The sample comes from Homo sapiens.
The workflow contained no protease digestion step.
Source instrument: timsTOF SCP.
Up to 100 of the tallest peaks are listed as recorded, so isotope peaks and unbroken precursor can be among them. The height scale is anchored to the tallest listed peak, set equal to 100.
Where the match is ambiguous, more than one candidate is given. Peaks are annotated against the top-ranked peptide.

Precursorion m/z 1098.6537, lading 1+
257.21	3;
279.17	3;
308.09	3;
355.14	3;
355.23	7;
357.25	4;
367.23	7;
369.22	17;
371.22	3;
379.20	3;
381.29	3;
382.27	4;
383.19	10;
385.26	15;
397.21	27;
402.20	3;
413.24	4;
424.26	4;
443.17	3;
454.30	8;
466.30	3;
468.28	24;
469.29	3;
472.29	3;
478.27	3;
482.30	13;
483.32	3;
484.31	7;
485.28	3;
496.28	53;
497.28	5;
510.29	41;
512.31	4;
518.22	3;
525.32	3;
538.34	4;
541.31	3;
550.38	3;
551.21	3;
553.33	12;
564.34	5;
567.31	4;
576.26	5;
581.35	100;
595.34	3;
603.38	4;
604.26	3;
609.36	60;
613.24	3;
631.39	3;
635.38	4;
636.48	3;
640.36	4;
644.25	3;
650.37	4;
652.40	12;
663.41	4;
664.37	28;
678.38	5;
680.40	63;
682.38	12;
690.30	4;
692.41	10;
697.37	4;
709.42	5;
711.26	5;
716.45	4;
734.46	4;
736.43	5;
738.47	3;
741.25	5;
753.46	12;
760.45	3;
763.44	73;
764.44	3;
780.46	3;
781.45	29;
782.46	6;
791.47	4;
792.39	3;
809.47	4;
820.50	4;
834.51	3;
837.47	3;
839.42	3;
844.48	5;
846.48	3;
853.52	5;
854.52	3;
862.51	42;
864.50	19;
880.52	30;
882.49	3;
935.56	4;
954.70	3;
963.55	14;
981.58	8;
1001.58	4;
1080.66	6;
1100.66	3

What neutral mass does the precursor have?
1097.646 Da, the result of (m/z minus 1.00728) times 1.

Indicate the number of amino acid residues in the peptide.
Number of residues: 11.

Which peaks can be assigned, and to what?
603.38 -> y6, 716.45 -> y7, 383.19 -> b4, 496.28 -> b5, 609.36 -> b6, 680.40 -> b7, 781.45 -> b8, 880.52 -> b9, 981.58 -> b10, 472.29 -> y5-18, 478.27 -> b5-18, 763.44 -> b8-18, 862.51 -> b9-18, 963.55 -> b10-18, 468.28 -> a5, 652.40 -> a7, 753.46 -> a8, 397.21 -> int. PEGL, 413.24 -> int. EGLL, 510.29 -> int. PEGLL, 469.29 -> a5 isotope, 497.28 -> b5 isotope, 764.44 -> b8-18 isotope, 782.46 -> b8 isotope

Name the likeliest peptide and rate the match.
VPEGLLATVTV
Posterior probability: 0.99

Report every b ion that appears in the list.
b4, b5, b6, b7, b8, b9 and b10.